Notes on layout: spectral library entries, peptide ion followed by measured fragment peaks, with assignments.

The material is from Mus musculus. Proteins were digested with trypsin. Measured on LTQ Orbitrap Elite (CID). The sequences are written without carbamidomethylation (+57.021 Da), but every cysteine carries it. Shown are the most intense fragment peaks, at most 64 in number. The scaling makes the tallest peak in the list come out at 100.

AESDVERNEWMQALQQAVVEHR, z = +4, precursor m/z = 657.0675
productMz=201.086; I=5; annotation=b2
productMz=470.581; I=6; annotation=y12^3+
productMz=502.213; I=4; annotation=b5
productMz=515.727; I=17; annotation=b9^2+
productMz=532.605; I=8; annotation=y13^3+
productMz=540.296; I=17
productMz=575.819; I=14; annotation=y10^2+
productMz=594.765; I=6
productMz=595.268; I=7
productMz=599.754; I=4; annotation=b10-H2O^2+
productMz=600.263; I=5
productMz=602.542; I=4
productMz=607.320; I=5
productMz=608.762; I=17; annotation=b10^2+
productMz=627.311; I=4
productMz=631.333; I=5; annotation=y11-NH3^2+
productMz=631.582; I=8
productMz=631.832; I=7; annotation=y11-NH3^2+ isotope
productMz=633.302; I=5
productMz=637.077; I=4
productMz=637.331; I=6
productMz=637.586; I=10
productMz=637.818; I=5
productMz=638.058; I=12
productMz=638.569; I=5
productMz=639.352; I=5; annotation=y5
productMz=639.850; I=20; annotation=y11^2+
productMz=640.353; I=20; annotation=y11^2+ isotope
productMz=642.062; I=4
productMz=642.297; I=13
productMz=648.062; I=8
productMz=648.314; I=23
productMz=648.559; I=17
productMz=648.803; I=15
productMz=650.679; I=4
productMz=674.280; I=6; annotation=b11^2+
productMz=674.789; I=9
productMz=705.367; I=31; annotation=y12^2+
productMz=708.684; I=10; annotation=y17^3+
productMz=737.406; I=4
productMz=738.308; I=4; annotation=b12^2+
productMz=741.710; I=5; annotation=y18^3+
productMz=742.037; I=11
productMz=745.331; I=5
productMz=756.731; I=6
productMz=773.831; I=5; annotation=b13^2+
productMz=780.051; I=9; annotation=y19^3+
productMz=783.023; I=5
productMz=783.691; I=4
productMz=787.444; I=6
productMz=798.408; I=18; annotation=y13^2+
productMz=802.878; I=4
productMz=803.053; I=8
productMz=803.392; I=16
productMz=803.716; I=15
productMz=809.060; I=100; annotation=y20^3+
productMz=814.738; I=4
productMz=838.783; I=4
productMz=843.484; I=6
productMz=843.977; I=11
productMz=847.069; I=4
productMz=852.405; I=5
productMz=863.426; I=4
productMz=1030.442; I=5; annotation=b9
ID confidence: very strong, 99%

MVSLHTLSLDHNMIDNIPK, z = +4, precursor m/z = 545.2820
productMz=173.464; I=2
productMz=185.165; I=2
productMz=203.121; I=14; annotation=a2
productMz=213.160; I=2
productMz=231.116; I=11; annotation=b2
productMz=244.166; I=1; annotation=y2
productMz=377.719; I=1
productMz=391.714; I=1; annotation=b7^2+
productMz=450.226; I=2; annotation=b12^3+
productMz=471.297; I=2; annotation=y4
productMz=488.236; I=1
productMz=510.270; I=2
productMz=510.521; I=1
productMz=519.763; I=3
productMz=520.015; I=2
productMz=526.532; I=6
productMz=526.780; I=2
productMz=528.779; I=3
productMz=529.028; I=4
productMz=529.278; I=4
productMz=533.281; I=6
productMz=533.530; I=6
productMz=536.277; I=5
productMz=536.526; I=7
productMz=536.775; I=9
productMz=537.286; I=2
productMz=577.629; I=1
productMz=583.296; I=2; annotation=y15^3+
productMz=586.317; I=2; annotation=y5
productMz=612.334; I=1
productMz=618.320; I=2
productMz=620.993; I=1; annotation=y16^3+
productMz=630.314; I=1
productMz=635.995; I=1
productMz=637.988; I=1
productMz=638.329; I=1
productMz=644.000; I=23
productMz=644.334; I=30
productMz=645.619; I=1
productMz=650.003; I=75; annotation=y17^3+
productMz=650.338; I=100; annotation=y17^3+ isotope
productMz=656.334; I=1
productMz=656.673; I=38
productMz=671.350; I=2
productMz=675.342; I=1
productMz=677.023; I=11
productMz=677.357; I=18
productMz=683.026; I=32; annotation=y18^3+
productMz=694.366; I=5
productMz=698.848; I=8; annotation=y12^2+
productMz=700.420; I=1
productMz=739.349; I=1
productMz=740.357; I=1; annotation=b13^2+
productMz=755.391; I=2; annotation=y13^2+
productMz=755.887; I=2; annotation=y13^2+ isotope
productMz=805.919; I=2; annotation=y14^2+
productMz=830.442; I=2; annotation=y7
ID confidence: very strong, 99%